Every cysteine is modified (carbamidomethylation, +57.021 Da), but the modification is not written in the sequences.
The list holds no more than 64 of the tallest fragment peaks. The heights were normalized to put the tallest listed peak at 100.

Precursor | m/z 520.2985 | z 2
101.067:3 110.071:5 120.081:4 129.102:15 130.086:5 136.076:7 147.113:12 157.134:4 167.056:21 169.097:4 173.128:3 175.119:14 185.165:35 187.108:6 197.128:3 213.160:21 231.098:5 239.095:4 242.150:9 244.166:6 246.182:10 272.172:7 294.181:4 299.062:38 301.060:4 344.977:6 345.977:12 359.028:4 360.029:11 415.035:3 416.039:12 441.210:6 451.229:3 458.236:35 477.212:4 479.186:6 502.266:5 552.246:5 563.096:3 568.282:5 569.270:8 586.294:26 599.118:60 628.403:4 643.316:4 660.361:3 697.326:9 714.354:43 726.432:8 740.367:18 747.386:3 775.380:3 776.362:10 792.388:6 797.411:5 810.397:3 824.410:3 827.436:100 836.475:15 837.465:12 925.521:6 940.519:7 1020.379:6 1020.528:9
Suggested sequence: VILQQPGER, 99%
Modifications: none | Formula: C45H78N14O14 | Precursor mass error: +0.2 ppm | Residues whose order the peaks leave open: P6-E8
Marked peaks:
175.119	y1
185.165	a2
213.160	b2
242.150	int. LQ
441.210	y4-NH3
458.236	y4
568.282	y5-H2O
569.270	y5-NH3
586.294	y5
697.326	y6-NH3
714.354	y6
827.436	y7
940.519	y8

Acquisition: Digestion of the proteins employed trypsin. Instrument = Orbitrap Fusion Lumos.